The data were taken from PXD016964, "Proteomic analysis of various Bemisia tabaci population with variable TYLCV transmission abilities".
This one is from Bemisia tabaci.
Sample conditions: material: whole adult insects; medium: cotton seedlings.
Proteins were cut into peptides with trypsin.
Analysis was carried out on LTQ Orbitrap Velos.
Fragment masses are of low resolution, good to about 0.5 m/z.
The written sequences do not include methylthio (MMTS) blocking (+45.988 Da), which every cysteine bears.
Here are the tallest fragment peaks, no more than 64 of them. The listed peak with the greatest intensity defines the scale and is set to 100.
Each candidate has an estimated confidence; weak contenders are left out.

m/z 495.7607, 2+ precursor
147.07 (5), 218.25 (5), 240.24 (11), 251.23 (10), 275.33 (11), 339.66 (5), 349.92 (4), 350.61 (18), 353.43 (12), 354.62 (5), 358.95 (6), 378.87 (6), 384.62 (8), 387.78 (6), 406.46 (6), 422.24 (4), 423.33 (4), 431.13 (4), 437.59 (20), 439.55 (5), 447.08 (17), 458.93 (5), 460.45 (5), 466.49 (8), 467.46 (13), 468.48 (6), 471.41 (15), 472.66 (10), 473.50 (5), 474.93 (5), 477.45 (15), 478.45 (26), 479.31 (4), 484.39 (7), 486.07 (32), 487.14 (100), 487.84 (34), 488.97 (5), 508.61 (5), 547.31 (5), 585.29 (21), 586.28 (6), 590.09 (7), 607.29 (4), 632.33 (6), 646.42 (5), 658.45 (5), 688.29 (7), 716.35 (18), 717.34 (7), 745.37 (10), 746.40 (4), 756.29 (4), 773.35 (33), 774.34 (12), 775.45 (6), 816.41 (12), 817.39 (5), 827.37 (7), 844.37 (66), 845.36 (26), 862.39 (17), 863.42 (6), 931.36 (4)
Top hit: RVQSNMGAK
P(correct): 0.99
Formula: C39H71N15O13S
Mass error: -0.8 ppm
Explained intensity: 46%
Cleavages seen: 6 of 8
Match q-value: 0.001
Protein's organism: Bemisia tabaci
Ions assigned: 147.07 y1, 218.25 y2, 275.33 y3, 607.29 y6, 471.41 b4, 585.29 b5, 716.35 b6, 773.35 b7, 844.37 b8, 756.29 b7-NH3, 827.37 b8-NH3, 745.37 a7, 816.41 y8-H2O or a8, 487.14 precursor-H2O 2+, 586.28 b5 13C, 774.34 b7 13C, 845.36 b8 13C